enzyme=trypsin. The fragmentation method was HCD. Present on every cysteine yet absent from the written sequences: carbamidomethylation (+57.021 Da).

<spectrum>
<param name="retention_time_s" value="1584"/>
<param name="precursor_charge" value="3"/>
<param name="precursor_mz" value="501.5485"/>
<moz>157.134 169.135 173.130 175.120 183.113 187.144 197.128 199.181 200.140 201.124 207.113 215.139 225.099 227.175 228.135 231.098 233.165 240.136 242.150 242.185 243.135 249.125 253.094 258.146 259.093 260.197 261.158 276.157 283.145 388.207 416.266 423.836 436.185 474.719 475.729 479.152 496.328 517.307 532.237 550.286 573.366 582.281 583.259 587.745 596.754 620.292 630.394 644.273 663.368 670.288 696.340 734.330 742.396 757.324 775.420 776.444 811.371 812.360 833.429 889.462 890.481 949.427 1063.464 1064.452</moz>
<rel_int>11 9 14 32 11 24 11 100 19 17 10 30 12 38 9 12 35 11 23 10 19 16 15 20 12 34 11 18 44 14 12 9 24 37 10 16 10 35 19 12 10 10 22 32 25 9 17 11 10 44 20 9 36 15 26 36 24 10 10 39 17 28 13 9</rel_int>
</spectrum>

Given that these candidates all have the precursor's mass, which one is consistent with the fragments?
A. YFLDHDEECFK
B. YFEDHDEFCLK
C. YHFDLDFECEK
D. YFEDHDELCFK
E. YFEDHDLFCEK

Answer: E

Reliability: secure
Explained peaks:
670.29: y_10(2+)
283.15: a_2
474.72: y_7(2+)
587.75: y_9-18(2+)
596.75: y_9(2+)
436.19: y_3
811.37: y_6
583.26: y_4
696.34: y_5
258.15: y_2-18
532.24: y_8(2+)
276.16: y_2
1063.46: y_8